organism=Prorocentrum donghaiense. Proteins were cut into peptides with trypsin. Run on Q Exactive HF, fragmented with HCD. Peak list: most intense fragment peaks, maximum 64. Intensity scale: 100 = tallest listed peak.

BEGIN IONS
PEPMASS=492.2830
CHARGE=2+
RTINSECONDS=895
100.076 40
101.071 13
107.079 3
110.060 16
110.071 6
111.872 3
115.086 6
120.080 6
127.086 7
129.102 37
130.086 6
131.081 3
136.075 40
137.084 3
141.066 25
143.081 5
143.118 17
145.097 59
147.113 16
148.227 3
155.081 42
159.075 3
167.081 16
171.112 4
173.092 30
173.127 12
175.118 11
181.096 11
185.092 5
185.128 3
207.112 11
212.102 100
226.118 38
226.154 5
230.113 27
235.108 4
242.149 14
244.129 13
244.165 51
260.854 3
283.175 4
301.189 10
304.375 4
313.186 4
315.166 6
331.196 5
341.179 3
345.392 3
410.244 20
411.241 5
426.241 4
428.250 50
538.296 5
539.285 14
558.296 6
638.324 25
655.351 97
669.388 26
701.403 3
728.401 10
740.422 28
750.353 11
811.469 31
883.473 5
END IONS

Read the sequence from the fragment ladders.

From precursor m/z 492.2830 and charge 2+, the neutral mass comes to 982.551 Da.

y series, read from the C-terminus, starting from water plus a proton (19.018):
y1 147.113: +128.095 = K
y2 244.165: +97.052 = P
y3 331.196: +87.031 = S
y? 669.388: +338.192 = an unresolved gap
y? 740.422: +71.034 = A
y? 811.469: +71.047 = A
What is left from the last y ion to MH+: 172.09 = tentatively A + T, order unknown

The b series is read from the N-terminus and starts from a proton (1.007):
b2 173.092: +172.085 = tentatively A + T, order unknown
b3 244.129: +71.037 = A
b4 315.166: +71.037 = A
b5 428.250: +113.084 = L/I

From b 428.250, y 331.196 and the neutral mass: 225.12 = tentatively P + Q, order unknown

Sequence with mass gaps: {172.085}AAL{225.12}SPK. Any L could be I.

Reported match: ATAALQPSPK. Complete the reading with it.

172.085 = AT (calculated 172.085)
225.12 = QP (calculated 225.111)
Peptide mass: 982.545 Da (calculated).

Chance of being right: 0.90
Explained peaks:
101.071,Q immonium
115.086,internal-AA-CO
129.102,y_1-H2O
130.086,y_1-NH3
143.081,internal-AA
145.097,a_2
147.113,y_1
155.081,b_2-H2O
167.081,internal-PS-H2O
173.092,b_2
185.092,internal-PS
185.128,internal-AL
226.118,b_3-H2O
226.154,y_2-H2O
242.149,internal-LQ
244.129,b_3
244.165,y_2
313.186,y_3-H2O
315.166,b_4
331.196,y_3
410.244,b_5-H2O
428.250,b_5
538.296,b_6-H2O
539.285,b_6-NH3
669.388,y_6
740.422,y_7
811.469,y_8